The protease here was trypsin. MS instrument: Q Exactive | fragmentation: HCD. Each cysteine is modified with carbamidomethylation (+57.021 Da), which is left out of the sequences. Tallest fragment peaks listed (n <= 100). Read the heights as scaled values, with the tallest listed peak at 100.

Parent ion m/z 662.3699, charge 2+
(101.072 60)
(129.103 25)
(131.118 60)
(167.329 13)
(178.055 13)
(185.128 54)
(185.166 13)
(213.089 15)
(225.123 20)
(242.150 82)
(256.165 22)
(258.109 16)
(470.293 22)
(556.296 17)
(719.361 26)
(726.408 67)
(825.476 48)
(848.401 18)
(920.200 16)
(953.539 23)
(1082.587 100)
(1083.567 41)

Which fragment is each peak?
185.128 y1 | 256.165 y2 | 470.293 y4 | 726.408 y6 | 825.476 y7 | 953.539 y8 | 1082.587 y9 | 242.150 b2 | 225.123 b2-NH3 | 258.109 internal QE | 101.072 immonium Q

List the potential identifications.
IQEQVQQTLAR[Label:13C(6)15N(4)] (confidence 99%)

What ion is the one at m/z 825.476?
At m/z 825.476: y7, corresponding to the last 7 residues (VQQTLAR), charge 1+.